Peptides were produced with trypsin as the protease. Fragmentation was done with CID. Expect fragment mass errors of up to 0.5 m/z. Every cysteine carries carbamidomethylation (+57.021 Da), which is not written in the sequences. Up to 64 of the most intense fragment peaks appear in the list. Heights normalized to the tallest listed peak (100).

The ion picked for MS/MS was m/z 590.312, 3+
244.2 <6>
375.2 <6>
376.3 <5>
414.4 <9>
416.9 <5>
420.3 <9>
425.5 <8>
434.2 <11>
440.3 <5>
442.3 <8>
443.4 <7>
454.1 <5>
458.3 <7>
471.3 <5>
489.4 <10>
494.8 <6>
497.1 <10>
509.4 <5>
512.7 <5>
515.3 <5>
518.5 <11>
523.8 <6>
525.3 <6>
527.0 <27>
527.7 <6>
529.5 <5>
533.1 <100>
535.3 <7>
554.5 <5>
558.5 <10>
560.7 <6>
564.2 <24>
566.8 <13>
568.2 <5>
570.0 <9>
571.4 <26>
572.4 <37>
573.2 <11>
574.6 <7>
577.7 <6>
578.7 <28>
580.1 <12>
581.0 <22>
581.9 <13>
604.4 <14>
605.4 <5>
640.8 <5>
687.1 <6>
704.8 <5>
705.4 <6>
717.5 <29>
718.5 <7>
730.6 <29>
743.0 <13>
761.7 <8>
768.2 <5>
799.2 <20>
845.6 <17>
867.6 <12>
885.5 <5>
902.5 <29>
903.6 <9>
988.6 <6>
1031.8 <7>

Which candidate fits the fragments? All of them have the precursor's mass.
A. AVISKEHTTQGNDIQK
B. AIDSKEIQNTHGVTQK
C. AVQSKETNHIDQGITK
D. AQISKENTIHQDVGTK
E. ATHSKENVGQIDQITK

Option E: ATHSKENVGQIDQITK.

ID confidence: 0.99
Peak annotations: 533.1 is y14+++, 902.5 is y8, 717.5 is y6, 730.6 is y13++, 527.0 is b10++, 799.2 is y14++, 845.6 is y7, 604.4 is y5, 566.8 is y15+++, 867.6 is b8, 434.2 is b8++, 489.4 is y4, 558.5 is y10++, 903.6 is y8 iso1, 425.5 is b8-H2O++, 761.7 is b14++, 718.5 is y6 iso1, 687.1 is y12++, 525.3 is b5, 640.8 is b12++, 885.5 is y8-NH3, 605.4 is y5 iso1